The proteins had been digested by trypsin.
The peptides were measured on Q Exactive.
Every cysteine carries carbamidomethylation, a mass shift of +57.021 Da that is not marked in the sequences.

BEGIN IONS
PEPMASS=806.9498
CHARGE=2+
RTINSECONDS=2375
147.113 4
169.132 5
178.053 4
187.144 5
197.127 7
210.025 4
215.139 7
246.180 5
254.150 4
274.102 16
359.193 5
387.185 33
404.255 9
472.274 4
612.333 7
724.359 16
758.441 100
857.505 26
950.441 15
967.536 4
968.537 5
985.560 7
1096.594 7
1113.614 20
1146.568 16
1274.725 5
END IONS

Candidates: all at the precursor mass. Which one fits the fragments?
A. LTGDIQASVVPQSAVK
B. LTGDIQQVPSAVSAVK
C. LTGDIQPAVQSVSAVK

Candidate B. Number of matched b and y ions: 7 for A, 9 for B and 7 for C.

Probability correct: 99%
Peak labels: y1 147.113, y2 246.180, y4 404.255, y8 758.441, y9 857.505, y10 985.560, y11 1113.614, b2 215.139, b4 387.185, y10-NH3 968.537, y11-NH3 1096.594, b2-H2O 197.127, b3-H2O 254.150, a2 187.144, a4 359.193, int TGD 274.102